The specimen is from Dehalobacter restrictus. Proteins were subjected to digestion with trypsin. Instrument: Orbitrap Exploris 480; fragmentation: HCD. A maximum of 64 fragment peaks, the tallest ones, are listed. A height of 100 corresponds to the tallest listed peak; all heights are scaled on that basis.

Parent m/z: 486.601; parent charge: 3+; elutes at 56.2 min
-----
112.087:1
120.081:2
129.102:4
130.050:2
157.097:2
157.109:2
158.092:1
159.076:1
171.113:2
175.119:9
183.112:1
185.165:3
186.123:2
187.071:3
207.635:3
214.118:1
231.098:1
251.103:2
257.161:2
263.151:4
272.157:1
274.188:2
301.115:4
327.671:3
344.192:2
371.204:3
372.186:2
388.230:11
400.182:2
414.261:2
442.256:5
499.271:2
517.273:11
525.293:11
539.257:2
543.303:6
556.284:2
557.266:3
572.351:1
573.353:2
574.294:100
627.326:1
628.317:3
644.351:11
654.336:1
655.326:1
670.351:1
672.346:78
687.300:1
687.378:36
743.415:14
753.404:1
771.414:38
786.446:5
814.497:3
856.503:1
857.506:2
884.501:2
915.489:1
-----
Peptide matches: {"RWVTEVLGENVR": 0.99}
Modified residues: none
Bond coverage: 9 of 11
Protein: Single-stranded DNA-binding protein (ssb, A0A857DN77)
Residues whose order the peaks leave open: R1-V3
Annotated peaks: {"112.09": "imm. R-NH3", "157.11": "y1-H2O+", "158.09": "y1-NH3+", "159.08": "internal-GE-CO", "171.11": "internal-LG", "175.12": "y1+", "186.12": "internal-NV-CO", "187.07": "internal-GE", "214.12": "internal-NV", "231.10": "internal-TE", "257.16": "y2-NH3+", "263.15": "b4-H2O++", "272.16": "b4++", "274.19": "y2+", "301.12": "internal-GEN", "327.67": "b5-H2O++", "344.19": "y6++", "371.20": "y3-NH3+", "388.23": "y3+", "400.18": "internal-GENV", "414.26": "a3+", "442.26": "b3+", "517.27": "y4+", "525.29": "b4-H2O+", "543.30": "b4+", "556.28": "y5-H2O+", "557.27": "y5-NH3+", "574.29": "y5+", "644.35": "a5+", "654.34": "b5-H2O+", "655.33": "b5-NH3+", "670.35": "y6-NH3+", "672.35": "b5+", "687.38": "y6+", "743.42": "a6+", "753.40": "b6-H2O+", "771.41": "b6+", "786.45": "y7+", "856.50": "a7+", "884.50": "b7+", "915.49": "y8+"}